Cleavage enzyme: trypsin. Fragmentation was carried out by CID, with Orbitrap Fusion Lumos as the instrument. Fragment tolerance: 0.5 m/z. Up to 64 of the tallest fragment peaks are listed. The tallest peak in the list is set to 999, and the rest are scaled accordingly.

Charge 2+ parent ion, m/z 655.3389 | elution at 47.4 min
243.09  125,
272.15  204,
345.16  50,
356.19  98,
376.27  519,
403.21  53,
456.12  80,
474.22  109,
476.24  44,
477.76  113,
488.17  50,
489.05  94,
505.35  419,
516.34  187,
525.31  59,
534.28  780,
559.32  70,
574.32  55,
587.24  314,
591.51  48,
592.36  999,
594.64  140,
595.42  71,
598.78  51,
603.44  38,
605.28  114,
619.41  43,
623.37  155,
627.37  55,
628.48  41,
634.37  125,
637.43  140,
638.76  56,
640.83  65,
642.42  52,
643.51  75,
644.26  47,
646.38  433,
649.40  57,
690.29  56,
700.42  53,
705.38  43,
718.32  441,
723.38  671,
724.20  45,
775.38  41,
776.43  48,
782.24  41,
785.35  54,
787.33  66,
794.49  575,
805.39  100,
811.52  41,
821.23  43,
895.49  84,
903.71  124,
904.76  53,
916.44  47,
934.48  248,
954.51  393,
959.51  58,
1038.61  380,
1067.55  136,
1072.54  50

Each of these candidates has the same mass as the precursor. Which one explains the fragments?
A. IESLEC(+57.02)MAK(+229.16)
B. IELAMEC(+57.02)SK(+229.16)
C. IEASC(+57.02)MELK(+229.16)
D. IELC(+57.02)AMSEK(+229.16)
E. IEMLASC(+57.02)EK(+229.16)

Selected: D, IELC(+57.02)AMSEK(+229.16). Matched fragment ions of the b and y series: 6 for A, 10 for B, 8 for C, 17 for D and 8 for E.

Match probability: 0.99
Ions assigned:
| m/z | ion |
|---|---|
| 376.27 | y1 |
| 505.35 | y2 |
| 592.36 | y3 |
| 723.38 | y4 |
| 794.49 | y5 |
| 954.51 | y6 |
| 477.76 | y6 2+ |
| 1067.55 | y7 |
| 534.28 | y7 2+ |
| 598.78 | y8 2+ |
| 243.09 | b2 |
| 356.19 | b3 |
| 516.34 | b4 |
| 587.24 | b5 |
| 718.32 | b6 |
| 805.39 | b7 |
| 934.48 | b8 |
| 574.32 | y3-H2O |
| 705.38 | y4-H2O |
| 776.43 | y5-H2O |
| 700.42 | b6-H2O |
| 787.33 | b7-H2O |
| 916.44 | b8-H2O |
| 559.32 | a5 |
| 646.38 | precursor-H2O 2+ |
| 724.20 | y4 iso1 |